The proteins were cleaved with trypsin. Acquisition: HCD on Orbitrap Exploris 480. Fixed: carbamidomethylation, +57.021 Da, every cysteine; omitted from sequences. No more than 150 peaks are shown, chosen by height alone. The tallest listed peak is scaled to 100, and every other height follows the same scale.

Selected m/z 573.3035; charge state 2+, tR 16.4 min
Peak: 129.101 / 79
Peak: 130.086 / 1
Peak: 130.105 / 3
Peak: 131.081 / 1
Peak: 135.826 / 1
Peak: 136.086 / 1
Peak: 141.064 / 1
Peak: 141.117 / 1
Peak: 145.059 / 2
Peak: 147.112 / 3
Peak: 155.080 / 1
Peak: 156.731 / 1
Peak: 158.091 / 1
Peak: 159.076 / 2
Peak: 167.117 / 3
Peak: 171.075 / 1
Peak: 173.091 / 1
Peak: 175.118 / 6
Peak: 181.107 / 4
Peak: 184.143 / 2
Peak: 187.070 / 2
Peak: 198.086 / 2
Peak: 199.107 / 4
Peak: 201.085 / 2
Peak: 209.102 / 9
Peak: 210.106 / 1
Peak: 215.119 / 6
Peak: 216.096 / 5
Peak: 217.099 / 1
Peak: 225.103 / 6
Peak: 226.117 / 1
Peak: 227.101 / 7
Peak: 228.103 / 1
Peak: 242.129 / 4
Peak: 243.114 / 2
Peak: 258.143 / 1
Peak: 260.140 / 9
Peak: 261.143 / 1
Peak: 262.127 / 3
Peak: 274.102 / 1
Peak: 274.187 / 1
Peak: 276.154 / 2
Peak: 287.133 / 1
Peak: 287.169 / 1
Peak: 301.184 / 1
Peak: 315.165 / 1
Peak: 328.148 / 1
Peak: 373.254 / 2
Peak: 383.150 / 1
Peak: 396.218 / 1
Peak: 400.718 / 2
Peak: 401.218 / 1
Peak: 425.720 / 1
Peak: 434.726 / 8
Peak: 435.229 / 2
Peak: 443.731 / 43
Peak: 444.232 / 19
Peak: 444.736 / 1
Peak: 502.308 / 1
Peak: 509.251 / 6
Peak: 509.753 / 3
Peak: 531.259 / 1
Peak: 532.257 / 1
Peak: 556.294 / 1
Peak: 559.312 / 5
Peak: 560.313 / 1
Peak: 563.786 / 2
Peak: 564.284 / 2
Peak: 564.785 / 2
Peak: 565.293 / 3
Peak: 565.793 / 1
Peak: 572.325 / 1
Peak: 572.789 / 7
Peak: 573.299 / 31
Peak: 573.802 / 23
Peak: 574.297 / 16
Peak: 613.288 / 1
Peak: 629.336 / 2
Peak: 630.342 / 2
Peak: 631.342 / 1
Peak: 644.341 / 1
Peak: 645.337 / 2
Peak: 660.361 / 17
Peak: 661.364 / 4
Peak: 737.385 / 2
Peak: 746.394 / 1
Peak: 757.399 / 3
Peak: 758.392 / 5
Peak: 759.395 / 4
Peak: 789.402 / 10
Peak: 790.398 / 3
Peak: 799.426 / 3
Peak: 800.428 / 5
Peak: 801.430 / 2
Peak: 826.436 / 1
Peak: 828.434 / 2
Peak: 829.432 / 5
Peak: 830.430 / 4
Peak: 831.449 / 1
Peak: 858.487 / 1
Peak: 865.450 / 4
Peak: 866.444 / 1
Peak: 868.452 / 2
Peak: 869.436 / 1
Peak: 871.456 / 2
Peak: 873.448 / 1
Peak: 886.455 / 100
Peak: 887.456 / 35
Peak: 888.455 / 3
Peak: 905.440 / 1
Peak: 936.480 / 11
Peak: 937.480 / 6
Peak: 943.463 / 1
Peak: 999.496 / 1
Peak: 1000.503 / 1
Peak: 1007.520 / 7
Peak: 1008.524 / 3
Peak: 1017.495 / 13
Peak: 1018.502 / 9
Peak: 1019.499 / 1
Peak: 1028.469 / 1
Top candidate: KMPETGEVVR
Confidence in the match: firm
Also possible: none
Elemental formula: C48H84N14O16S
Share of listed intensity explained: 58%
Bond coverage: 8 of 9
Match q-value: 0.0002
Order not shown by the fragments: G6-E7
Annotation: y1 at 175.118, y2 at 274.187, y3 at 373.254, y5 at 559.312, y6 at 660.361, y7 at 789.402, y8 at 886.455, y8(2+) at 443.731, y9 at 1017.495, y9(2+) at 509.251, b2 at 260.140, y1-17 at 158.091, y8-18 at 868.452, y8-17 at 869.436, y8-18(2+) at 434.726, b2-18 at 242.129, b2-17 at 243.114, p-17(2+) at 564.785, p(2+) at 573.299, internal TG-28 at 131.081, internal TG-18 at 141.064, internal TG at 159.076, internal GE at 187.070, internal PE-28 at 199.107, internal PE at 227.101, internal PET at 328.148, internal PE 13C at 228.103, b2 13C at 261.143, y8-18(2+) 13C at 435.229, y8(2+) 13C at 444.232, y8(2+) 13C2 at 444.736, y9(2+) 13C at 509.753, y5 13C at 560.313, p(2+) 13C at 573.802, y6 13C at 661.364, y8 13C at 887.456, y8 13C2 at 888.455, y9 13C at 1018.502, y9 13C2 at 1019.499